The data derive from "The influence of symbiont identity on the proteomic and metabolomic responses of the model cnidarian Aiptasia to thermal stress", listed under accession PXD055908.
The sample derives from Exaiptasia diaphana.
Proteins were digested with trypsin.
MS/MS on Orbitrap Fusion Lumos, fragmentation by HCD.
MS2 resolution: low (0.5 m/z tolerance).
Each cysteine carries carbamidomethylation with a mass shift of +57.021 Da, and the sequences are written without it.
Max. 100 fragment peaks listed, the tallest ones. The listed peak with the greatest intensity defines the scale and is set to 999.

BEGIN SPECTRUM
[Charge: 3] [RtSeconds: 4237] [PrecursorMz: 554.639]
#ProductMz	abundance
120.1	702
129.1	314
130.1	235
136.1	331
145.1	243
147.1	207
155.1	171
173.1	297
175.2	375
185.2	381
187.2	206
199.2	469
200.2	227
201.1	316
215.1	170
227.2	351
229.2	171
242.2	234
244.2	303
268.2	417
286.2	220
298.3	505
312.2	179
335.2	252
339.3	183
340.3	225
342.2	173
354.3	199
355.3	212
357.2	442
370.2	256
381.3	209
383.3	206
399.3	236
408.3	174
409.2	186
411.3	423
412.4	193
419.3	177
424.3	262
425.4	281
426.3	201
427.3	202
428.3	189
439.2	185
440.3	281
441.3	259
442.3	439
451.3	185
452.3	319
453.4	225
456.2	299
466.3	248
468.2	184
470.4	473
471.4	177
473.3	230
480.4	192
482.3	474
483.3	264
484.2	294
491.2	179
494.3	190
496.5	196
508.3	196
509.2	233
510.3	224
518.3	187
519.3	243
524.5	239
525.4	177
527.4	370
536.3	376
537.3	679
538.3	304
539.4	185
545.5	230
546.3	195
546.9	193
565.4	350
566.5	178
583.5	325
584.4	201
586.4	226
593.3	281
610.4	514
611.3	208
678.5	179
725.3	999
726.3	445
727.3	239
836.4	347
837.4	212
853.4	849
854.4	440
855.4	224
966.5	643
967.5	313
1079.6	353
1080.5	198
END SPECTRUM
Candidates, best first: {"ATLALIILQDQFCR": "99%"}
Elemental formula: C74H124N20O21S | Monoisotopic mass: 1660.8971 Da | Intensity explained: 36% | Bonds covered: 12 of 13 | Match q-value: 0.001
What each peak is: 175.2 (y1), 335.2 (y2), 482.3 (y3), 610.4 (y4), 725.3 (y5), 853.4 (y6), 966.5 (y7), 1079.6 (y8), 173.1 (b2), 286.2 (b3), 357.2 (b4), 470.4 (b5), 583.5 (b6), 155.1 (b2-18), 268.2 (b3-18), 339.3 (b4-18), 452.3 (b5-18), 565.4 (b6-18), 678.5 (b7-18), 145.1 (a2), 120.1 (F immonium), 471.4 (b5 isotope), 611.3 (y4 isotope), 726.3 (y5 isotope), 854.4 (y6 isotope), 967.5 (y7 isotope), 1080.5 (y8 isotope)